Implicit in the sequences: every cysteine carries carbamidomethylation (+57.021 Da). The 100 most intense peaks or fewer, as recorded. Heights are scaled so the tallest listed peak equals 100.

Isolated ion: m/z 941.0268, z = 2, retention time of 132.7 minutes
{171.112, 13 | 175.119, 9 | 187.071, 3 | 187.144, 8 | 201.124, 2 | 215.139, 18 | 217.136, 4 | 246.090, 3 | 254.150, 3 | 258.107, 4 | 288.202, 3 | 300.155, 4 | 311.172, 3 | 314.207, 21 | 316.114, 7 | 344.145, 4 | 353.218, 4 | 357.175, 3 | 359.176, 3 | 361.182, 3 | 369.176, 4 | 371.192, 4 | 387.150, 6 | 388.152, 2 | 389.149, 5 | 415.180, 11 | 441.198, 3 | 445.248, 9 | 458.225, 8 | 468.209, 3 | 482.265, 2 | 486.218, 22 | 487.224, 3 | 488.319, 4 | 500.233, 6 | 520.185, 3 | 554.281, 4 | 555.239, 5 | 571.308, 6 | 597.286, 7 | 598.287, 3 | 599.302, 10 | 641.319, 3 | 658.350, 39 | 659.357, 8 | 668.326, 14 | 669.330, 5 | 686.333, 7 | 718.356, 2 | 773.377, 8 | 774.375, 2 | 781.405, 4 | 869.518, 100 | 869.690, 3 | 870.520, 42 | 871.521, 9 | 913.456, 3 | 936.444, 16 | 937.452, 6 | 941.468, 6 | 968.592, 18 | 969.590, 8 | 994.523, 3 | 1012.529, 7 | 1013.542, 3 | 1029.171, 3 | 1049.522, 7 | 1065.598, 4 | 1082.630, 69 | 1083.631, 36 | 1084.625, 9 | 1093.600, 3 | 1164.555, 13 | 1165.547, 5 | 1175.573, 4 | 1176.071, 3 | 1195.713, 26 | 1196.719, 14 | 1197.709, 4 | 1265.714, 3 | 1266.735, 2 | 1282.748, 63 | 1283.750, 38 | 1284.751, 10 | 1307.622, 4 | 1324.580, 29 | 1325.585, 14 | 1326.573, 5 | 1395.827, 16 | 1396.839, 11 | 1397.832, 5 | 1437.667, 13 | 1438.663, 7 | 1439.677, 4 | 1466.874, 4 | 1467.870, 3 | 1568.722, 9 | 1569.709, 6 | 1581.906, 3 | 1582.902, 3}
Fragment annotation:
869.518	y(8)
1082.630	y(10)
1282.748	y(12)
870.520	y(8) 13C
1283.750	y(12) 13C
1083.631	y(10) 13C
1195.713	y(11)
486.218	b(5)
968.592	y(9)
1395.827	y(13)
1196.719	y(11) 13C
668.326	b(7)-H2O
171.112	b(2)
1396.839	y(13) 13C
415.180	b(4)
1284.751	y(12) 13C2
599.302	b(6)
871.521	y(8) 13C2
175.119	y(1)
1084.625	y(10) 13C2
969.590	y(9) 13C
458.225	a(5)
316.114	int. EDA
686.333	b(7)
1012.529	b(10)
571.308	a(6)
1397.832	y(13) 13C2
669.330	b(7)-H2O 13C
344.145	int. VED
300.155	b(3)
781.405	b(8)-H2O
1466.874	y(14)
488.319	y(4)
1065.598	y(10)-NH3
1467.870	y(14) 13C
487.224	b(5) 13C
1581.906	y(15)
311.172	int. NVP
1582.902	y(15) 13C
994.523	b(10)-H2O
468.209	b(5)-H2O
288.202	y(2)
913.456	b(9)
1265.714	y(12)-NH3
187.071	int. DA
201.124	int. LS
Match: AVEDALSINVPVNASLLR
Confidence: high
Elemental formula: C82H141N23O27; Calculated monoisotopic mass: 1880.0367 Da; Precursor mass error: +1.2 ppm; Share of listed intensity explained: 64%; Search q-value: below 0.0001; Organism: Aquifex aeolicus; Stretches of unproven order: A1-V2, P11-A14, S15-L16
Probably co-isolated: TLVMICDIYDPVTGER (2+, m/z 941.46): b(2) 215.139, b(3) 314.207, y(3) 361.182, b(4) 445.248, y(6) 658.350, b(6) 718.356, y(7) 773.377, y(8) 936.444, y(9) 1049.522, y(10) 1164.555, y(11) 1324.580, y(12) 1437.667

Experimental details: The sample was prepared from Aquifex aeolicus. The enzyme used for digestion was trypsin. Instrument = Q Exactive; fragmentation = HCD.